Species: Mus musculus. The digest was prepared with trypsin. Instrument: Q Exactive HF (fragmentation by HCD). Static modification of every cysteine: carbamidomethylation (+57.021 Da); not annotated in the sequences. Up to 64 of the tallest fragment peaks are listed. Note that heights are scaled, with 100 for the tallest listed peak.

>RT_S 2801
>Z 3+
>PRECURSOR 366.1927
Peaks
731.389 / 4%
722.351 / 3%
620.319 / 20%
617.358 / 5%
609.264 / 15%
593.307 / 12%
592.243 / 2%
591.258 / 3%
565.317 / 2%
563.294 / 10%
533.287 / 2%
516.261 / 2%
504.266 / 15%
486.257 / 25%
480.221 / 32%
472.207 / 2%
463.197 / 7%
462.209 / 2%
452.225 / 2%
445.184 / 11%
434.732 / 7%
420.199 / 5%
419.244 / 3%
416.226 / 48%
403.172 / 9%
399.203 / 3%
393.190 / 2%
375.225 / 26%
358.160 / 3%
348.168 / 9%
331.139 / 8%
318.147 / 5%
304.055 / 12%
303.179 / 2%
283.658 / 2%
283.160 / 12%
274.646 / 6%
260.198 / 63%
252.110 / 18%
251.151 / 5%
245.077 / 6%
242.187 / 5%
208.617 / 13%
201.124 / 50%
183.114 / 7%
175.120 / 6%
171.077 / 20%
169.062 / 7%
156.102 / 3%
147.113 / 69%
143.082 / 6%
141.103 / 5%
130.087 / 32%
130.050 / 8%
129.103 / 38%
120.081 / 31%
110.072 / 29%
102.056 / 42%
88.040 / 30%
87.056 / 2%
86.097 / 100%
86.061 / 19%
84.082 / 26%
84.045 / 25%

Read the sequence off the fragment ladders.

Neutral mass 1095.556 Da (precursor m/z 366.1927, 3+).

y ladder as read from the C-terminus, with water plus a proton (19.018) as the base:
y1 147.113: +128.095 = K
y2 260.198: +113.085 = L/I
y3 375.225: +115.027 = D
y4 504.266: +129.041 = E
y5 617.358: +113.092 = L/I
y6 731.389: +114.031 = N
Remainder from the last y ion to MH+: 365.17 = a gap, not read here

b ladder from the N-terminus, baseline proton = 1.007:
b 480.221: +479.214 = a gap, not read here
b 593.307: +113.086 = L/I
b 722.351: +129.044 = E
The whole peptide (MH+ - H2O) lies 356.20 above the last b ion, matching a gap, not read here

These steps get as far as [365.17 Da]NLEDLK, leaving the gaps open. Each L may be isoleucine.

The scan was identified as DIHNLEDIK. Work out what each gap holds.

365.17: DIH, 365.170 by calculation
The peptide's calculated mass is 1095.556 Da.

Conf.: 99%
Fragment annotation:
mz,ion
84.045,imm. E-H2O
84.082,imm. K-NH3
86.097,imm. L/I
87.056,imm. N
88.040,a1+
102.056,imm. E
110.072,imm. H
129.103,y1-H2O+
130.087,y1-NH3+
147.113,y1+
201.124,a2+
242.187,y2-H2O+
245.077,internal ED
251.151,internal IH
252.110,internal HN
260.198,y2+
348.168,b3-H2O+
358.160,internal LED
375.225,y3+
434.732,y7++
452.225,a4+
462.209,b4-H2O+
463.197,b4-NH3+
472.207,internal NLED
480.221,b4+
486.257,y4-H2O+
504.266,y4+
593.307,b5+
617.358,y5+
722.351,b6+
731.389,y6+